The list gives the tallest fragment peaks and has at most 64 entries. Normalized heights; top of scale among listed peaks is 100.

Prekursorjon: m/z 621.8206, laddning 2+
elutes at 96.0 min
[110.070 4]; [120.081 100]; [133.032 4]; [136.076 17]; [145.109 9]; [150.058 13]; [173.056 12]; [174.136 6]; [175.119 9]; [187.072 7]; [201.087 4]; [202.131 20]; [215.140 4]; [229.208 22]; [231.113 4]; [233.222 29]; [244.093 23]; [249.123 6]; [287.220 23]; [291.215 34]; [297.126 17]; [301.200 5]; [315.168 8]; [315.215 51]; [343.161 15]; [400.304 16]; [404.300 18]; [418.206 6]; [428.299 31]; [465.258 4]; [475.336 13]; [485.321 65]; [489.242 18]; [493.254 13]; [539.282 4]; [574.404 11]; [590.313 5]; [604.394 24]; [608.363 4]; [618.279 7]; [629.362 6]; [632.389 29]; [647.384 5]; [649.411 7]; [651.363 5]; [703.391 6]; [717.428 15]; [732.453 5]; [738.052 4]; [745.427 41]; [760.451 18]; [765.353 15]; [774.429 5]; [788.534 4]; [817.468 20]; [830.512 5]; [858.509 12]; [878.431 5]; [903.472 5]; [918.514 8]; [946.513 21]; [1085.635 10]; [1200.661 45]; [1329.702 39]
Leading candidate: (+144.10)-GLIGFQGEFM, probability 99%
Mods: an iTRAQ 4-plex tag on the N-terminus
Theoretical neutral mass: 1241.6236 Da
Share of listed intensity explained: 47%
Bonds covered: 9 of 9
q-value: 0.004
Cleavage: one end was not made by the enzyme
Order not shown by the fragments: none
Peak identities: 120.081 is Imm-F; 145.109 is tag ion; 150.058 is y1+; 174.136 is a1+; 187.072 is internal GE; 202.131 is b1+; 287.220 is a2+; 297.126 is y2+; 315.215 is b2+; 400.304 is a3+; 428.299 is b3+; 485.321 is b4+; 604.394 is a5+; 632.389 is b5+; 732.453 is a6+; 760.451 is b6+; 817.468 is b7+; 918.514 is a8+; 946.513 is b8+

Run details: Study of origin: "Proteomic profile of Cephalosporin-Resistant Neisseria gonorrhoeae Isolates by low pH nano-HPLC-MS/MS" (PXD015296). organism=Neisseria gonorrhoeae. Sample details: material: cells; medium: GC agar; time: 20 h growth; extract: whole-cell lysate, tryptic peptides; itraq channels: reference strain ATCC 49226 (114) and three cephalosporin-resistant clinical isolates (115, 116, 117). Protease used: trypsin. The measurements were made on Q Exactive.